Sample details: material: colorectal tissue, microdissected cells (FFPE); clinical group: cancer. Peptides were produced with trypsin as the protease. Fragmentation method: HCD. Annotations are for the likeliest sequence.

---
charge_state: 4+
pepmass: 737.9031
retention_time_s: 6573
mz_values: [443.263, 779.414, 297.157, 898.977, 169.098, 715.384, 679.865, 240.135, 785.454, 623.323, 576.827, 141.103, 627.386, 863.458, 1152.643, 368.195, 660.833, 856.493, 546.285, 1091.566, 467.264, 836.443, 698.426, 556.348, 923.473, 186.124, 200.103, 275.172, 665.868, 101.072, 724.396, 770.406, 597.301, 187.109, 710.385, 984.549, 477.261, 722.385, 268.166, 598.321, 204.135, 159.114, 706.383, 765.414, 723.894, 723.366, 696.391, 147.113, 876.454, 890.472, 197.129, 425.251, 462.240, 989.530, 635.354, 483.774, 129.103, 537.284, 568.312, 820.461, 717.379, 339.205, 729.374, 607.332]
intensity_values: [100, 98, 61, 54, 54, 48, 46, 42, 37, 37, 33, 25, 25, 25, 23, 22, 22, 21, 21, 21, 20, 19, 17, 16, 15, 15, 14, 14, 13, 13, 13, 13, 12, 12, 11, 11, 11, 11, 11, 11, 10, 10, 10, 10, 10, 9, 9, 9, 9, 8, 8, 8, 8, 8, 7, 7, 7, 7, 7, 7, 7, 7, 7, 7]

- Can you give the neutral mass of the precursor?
  M = (m/z − 1.00728) × 4 = 2947.583 Da.

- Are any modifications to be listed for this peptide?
  Nope.

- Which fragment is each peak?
  * 147.113 = y1
* 204.135 = y2
* 275.172 = y3
* 443.263 = y5
* 556.348 = y6
* 627.386 = y7
* 698.426 = y8
* 785.454 = y9
* 856.493 = y10
* 984.549 = y11
* 1152.643 = y13
* 576.827 = y13^2
* 696.391 = y16^2
* 836.443 = b7
* 923.473 = b8
* 462.240 = b8^2
* 1091.566 = b10
* 546.285 = b10^2
* 623.323 = b12^2
* 679.865 = b13^2
* 715.384 = b14^2
* 477.261 = b14^3
* 779.414 = b15^2
* 863.458 = b17^2
* 898.977 = b18^2
* 129.103 = y1-18
* 186.124 = y2-18
* 187.109 = y2-17
* 483.774 = y11-18^2
* 568.312 = y13-17^2
* 537.284 = b10-18^2
* 706.383 = b14-18^2
* 770.406 = b15-18^2
* 890.472 = b18-17^2
* 141.103 = internal-PA-28
* 169.098 = internal-PA
* 200.103 = internal-AQ
* 240.135 = internal-PAA
* 268.166 = internal-PGL
* 297.157 = internal-AQP
* 339.205 = internal-APGL
* 368.195 = internal-AQPA
* 467.264 = internal-PGLAQ
* 101.072 = imm. Q

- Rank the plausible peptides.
  ETRAQHLSPAPGLAQPAAPAQASAAIPAAGK, 99%

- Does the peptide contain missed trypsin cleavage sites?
  Count: 1. Location: after R3.

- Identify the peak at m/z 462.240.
  For m/z 462.240, the assignment is b8^2: the first 8 residues (ETRAQHLS), charge 2+.

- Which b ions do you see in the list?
  b7, b8, b10, b12, b13, b14, b15, b17 and b18.

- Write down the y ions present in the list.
  y1, y2, y3, y5, y6, y7, y8, y9, y10, y11, y13 and y16.